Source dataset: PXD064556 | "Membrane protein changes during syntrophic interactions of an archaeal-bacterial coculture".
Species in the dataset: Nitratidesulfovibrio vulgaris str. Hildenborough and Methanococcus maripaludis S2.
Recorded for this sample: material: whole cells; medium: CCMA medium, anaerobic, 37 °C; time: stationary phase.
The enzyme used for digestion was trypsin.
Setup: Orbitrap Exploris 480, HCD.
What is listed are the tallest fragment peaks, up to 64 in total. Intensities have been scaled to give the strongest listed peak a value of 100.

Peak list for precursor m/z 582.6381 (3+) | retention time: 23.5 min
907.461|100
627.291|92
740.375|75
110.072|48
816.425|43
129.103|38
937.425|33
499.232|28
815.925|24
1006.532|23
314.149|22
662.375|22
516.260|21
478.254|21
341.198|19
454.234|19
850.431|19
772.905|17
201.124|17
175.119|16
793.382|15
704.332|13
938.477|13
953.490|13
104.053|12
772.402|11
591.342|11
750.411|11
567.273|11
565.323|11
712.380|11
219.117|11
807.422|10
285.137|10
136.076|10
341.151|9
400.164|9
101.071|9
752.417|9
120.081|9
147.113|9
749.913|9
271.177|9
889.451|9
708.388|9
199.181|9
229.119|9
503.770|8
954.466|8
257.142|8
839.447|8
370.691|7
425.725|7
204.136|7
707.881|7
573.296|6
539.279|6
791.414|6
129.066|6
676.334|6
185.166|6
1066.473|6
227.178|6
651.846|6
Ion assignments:
907.461  y9
627.291  b5
740.375  b6
110.072  H immonium
129.103  y1-H2O
499.232  b4
1006.532  y10
314.149  b5 2+
662.375  y6
478.254  y4
341.198  y3
454.234  y9 2+
850.431  y8
953.490  b9
104.053  M immonium
591.342  y5
712.380  a6
285.137  b2
400.164  b3
101.071  Q immonium
120.081  F immonium
147.113  y1
503.770  y10 2+
257.142  a2
839.447  b7
370.691  b6 2+
425.725  y8 2+
204.136  y2
Peptide: HFDVQLVGGMALHHGK (confidence 99%)
Error: +5.3 ppm
Share of listed intensity explained: 61%
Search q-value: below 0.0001
Organism: Nitratidesulfovibrio vulgaris
Measured neutral mass: 1744.892 Da